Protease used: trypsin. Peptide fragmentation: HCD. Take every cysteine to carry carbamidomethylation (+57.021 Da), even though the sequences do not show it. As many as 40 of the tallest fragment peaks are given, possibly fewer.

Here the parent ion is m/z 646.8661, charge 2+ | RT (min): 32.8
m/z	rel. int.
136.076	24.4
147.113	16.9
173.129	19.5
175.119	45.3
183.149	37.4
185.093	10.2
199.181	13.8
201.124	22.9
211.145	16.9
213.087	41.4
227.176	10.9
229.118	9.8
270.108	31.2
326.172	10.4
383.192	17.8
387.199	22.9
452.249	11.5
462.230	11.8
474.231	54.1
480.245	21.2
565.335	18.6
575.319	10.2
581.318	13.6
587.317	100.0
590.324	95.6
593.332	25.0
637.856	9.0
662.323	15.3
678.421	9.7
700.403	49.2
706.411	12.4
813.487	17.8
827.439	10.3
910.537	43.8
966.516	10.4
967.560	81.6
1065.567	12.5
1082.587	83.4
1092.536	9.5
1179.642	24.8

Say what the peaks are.
175.119: y1 +R; 387.199: y3 +PD; 474.231: y4 +S; 587.317: y5 +L; 700.403: y6 +I; 813.487: y7 +L; 910.537: y8 +P; 967.560: y9 +G; 1082.587: y10 +D; 1179.642: y11 +P; 590.324: y11 2+; 211.145: b2 +LP; 326.172: b3 +D; 383.192: b4 +G; 480.245: b5 +P; 593.332: b6 +L; 706.411: b7 +I; 1065.567: y10-NH3; 581.318: y11-H2O 2+; 575.319: b6-H2O; 183.149: a2; 452.249: a5; 565.335: a6; 678.421: a7; 637.856: prec-H2O 2+; 173.129: int(LS-CO); 185.093: int(SP); 199.181: int(LI-CO); 201.124: int(LS); 213.087: int(PD); 227.176: int(LI); 270.108: int(PDG)

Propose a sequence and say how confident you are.
LPDGPLILSPDR 0.99

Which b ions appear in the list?
b2, b3, b4, b5, b6 and b7.

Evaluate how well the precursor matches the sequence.
Error in ppm: +3.1 (calculated m/z 646.8641).